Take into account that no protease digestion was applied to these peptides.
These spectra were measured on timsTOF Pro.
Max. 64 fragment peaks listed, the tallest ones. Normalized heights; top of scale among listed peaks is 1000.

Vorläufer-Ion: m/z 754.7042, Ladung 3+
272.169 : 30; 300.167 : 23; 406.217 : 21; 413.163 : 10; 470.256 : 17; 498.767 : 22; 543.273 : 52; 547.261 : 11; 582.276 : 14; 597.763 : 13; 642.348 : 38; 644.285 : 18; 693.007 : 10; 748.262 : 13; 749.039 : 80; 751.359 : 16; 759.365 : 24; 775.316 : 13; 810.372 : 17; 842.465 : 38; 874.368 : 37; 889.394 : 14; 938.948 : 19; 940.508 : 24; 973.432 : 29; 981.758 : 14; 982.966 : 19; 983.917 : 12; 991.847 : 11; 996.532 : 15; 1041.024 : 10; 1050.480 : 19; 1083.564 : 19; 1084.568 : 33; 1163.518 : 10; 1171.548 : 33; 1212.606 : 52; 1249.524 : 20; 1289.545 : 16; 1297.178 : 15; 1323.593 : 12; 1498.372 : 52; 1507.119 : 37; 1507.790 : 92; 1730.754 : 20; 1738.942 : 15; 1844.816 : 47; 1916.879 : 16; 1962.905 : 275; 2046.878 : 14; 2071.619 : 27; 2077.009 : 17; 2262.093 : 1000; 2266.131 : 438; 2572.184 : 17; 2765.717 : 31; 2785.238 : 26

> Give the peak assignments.
406.22 is y3 +RKC | 543.27 is y4 +H | 642.35 is y5 +V | 842.47 is y7 +SI | 470.26 is y8^2 +P | 996.53 is y9 +G | 498.77 is y9^2 | 1083.56 is y10 +S | 1212.61 is y11 +E | 810.37 is y14^2 +EYD | 1962.91 is y17 +SKQ | 300.17 is b2 +WI | 1050.48 is b8 | 1323.59 is b11 +ESG | 1730.75 is y15-NH3 | 973.43 is y17-NH3^2 | 1249.52 is b10-NH3 | 272.17 is a2 | 749.04 is parent-NH3^3

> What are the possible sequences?
WISKQEYDESGPSIVHRKC (confidence 99%)

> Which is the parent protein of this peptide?
Actin, cytoplasmic 2 (Actg1, P63260), residues 356 to 374; number of other genes with the same peptide: 1.